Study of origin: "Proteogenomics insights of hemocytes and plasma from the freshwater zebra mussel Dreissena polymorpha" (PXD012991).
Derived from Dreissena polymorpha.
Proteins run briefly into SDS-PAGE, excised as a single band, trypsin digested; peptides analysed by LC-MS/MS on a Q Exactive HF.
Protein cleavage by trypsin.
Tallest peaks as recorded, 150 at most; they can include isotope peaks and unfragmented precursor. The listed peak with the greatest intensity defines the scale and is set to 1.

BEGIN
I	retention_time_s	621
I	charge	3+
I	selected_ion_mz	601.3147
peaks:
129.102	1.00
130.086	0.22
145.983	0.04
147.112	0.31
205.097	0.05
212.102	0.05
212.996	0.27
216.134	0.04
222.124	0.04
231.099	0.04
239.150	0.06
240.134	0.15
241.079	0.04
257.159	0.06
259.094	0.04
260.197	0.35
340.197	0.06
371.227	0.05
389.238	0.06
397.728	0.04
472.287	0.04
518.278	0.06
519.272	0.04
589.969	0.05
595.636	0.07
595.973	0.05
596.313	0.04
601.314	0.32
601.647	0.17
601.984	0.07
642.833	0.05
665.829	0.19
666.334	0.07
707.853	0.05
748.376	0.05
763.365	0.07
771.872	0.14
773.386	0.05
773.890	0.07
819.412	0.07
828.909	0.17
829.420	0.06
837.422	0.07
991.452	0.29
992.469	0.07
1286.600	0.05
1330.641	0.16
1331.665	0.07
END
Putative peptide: KQSKPNKGDATEEEIK
Probability correct: 99%
Mods: none
Calculated mass: 1800.9218 Da
Share of listed intensity explained: 86%
Source protein: 60S ribosomal protein L13 (DPMN_177720, A0A9D4IKG3)
Stretches of unproven order: S3-K4, P5-K7, G8-D9, T11-E12
What each peak is: y1-H2O = 129.102 | y1-NH3 = 130.086 | y1 = 147.112 | internal PN = 212.102 | internal SK = 216.134 | internal TE = 231.099 | b2-H2O = 239.150 | b2-NH3 = 240.134 | b2 = 257.159 | internal EE = 259.094 | y2 = 260.197 | internal KPN = 340.197 | y3-H2O = 371.227 | y3 = 389.238 | b7-NH3^2 = 397.728 | b4 = 472.287 | y4 = 518.278 | b10-NH3^2 = 519.272 | precursor-NH3^3 = 595.636 | precursor-NH3^3 13C = 595.973 | precursor-NH3^3 13C2 = 596.313 | precursor^3 = 601.314 | precursor^3 13C = 601.647 | precursor^3 13C2 = 601.984 | b12^2 = 642.833 | y12^2 = 665.829 | y12^2 13C = 666.334 | y6 = 748.376 | b14-NH3^2 = 763.365 | b14^2 = 771.872 | y14^2 = 773.386 | y14^2 13C = 773.890 | y7 = 819.412 | y15-NH3^2 = 828.909 | y15^2 = 837.422 | y9 = 991.452 | y12 = 1330.641